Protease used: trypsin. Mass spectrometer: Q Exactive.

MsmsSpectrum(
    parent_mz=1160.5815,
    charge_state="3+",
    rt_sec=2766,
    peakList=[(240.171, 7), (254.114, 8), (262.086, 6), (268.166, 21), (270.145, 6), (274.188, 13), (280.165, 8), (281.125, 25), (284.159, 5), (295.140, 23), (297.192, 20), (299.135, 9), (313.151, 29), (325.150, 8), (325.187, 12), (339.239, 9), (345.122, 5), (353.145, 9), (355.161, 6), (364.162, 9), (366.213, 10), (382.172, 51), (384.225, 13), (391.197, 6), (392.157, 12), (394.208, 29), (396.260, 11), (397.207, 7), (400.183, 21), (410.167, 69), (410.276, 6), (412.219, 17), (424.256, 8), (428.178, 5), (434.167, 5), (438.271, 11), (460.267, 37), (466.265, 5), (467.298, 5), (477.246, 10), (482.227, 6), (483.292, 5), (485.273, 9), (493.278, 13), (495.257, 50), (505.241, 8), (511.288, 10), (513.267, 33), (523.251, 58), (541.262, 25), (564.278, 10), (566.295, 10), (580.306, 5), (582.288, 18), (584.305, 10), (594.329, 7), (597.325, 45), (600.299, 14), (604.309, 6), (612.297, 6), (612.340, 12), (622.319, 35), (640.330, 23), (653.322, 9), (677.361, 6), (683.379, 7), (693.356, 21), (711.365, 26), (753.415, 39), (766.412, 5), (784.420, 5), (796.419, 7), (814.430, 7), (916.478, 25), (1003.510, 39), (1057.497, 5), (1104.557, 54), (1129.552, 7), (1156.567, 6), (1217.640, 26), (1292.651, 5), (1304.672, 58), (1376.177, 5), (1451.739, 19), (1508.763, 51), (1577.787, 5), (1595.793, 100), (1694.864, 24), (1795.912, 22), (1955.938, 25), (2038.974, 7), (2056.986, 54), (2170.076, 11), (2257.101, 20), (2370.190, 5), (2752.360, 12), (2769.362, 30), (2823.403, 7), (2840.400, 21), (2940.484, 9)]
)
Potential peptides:
1. ESGPGLVAPSQSLSITC[Carbamidomethyl]TVSGFSLTSYGVHWVR: 99%
Modified residues: carbamidomethylation on C17
Chemical formula: C154H239N41O49S
Intensity explained: 68%
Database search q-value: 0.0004
Peak labels:
internal TC[Carbamidomethyl]: 262.086
internal PGL: 268.166
y2: 274.188
internal PSQ-18: 295.140
internal SGPG: 299.135
internal PSQ: 313.151
internal GPGL: 325.187
b4-18: 353.145
internal VSGF: 391.197
a5: 400.183
b5-18: 410.167
b5: 428.178
internal PGLVA: 438.271
y3: 460.267
a6: 513.267
b6-18: 523.251
b6: 541.262
y4: 597.325
internal PSQSLS: 600.299
b7-18: 622.319
b7: 640.330
b8-18: 693.356
b8: 711.365
y6: 753.415
y7: 916.478
y8: 1003.510
y9: 1104.557
y10: 1217.640
b14-18: 1292.651
y11: 1304.672
y25-18^2: 1376.177
y12: 1451.739
y13: 1508.763
y14-18: 1577.787
y14: 1595.793
y15: 1694.864
y16: 1795.912
y17: 1955.938
y18-18: 2038.974
y18: 2056.986
y19: 2170.076
y20: 2257.101
y21: 2370.190
y25-17: 2752.360
y25: 2769.362
y26: 2840.400